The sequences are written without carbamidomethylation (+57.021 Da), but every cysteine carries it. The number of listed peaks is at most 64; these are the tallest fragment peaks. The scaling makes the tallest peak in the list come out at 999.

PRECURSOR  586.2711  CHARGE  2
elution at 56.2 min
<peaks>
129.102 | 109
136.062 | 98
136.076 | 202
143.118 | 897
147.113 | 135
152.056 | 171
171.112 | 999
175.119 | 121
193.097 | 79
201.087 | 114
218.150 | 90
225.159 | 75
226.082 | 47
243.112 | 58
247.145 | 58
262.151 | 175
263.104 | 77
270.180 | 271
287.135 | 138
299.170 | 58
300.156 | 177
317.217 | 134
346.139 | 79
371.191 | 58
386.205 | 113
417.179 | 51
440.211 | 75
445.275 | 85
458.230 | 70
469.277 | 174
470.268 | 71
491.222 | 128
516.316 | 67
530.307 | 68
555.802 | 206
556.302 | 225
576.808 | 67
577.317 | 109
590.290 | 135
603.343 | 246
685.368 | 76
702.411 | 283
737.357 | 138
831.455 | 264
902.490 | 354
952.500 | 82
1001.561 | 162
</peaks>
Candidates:
1. FDTAFVGGDSR 0.90
Calculated mass: 1170.5306 Da; Error: -2.5 ppm; Taxon: Cupriavidus metallidurans; Order not shown by the fragments: F1-D2, T3-A4, G7-D9
Identified fragments: y1 +R = 175.119, y2 +S = 262.151, y5 +GGD = 491.222, y6 +V = 590.290, y7 +F = 737.357, b2 +FD = 263.104, y6-NH3++ = 287.135, b3-H2O = 346.139, b4-H2O = 417.179

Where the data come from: The biological material was derived from Cupriavidus metallidurans CH34. The digest was prepared with trypsin. Run on Orbitrap Exploris 480, fragmented with HCD.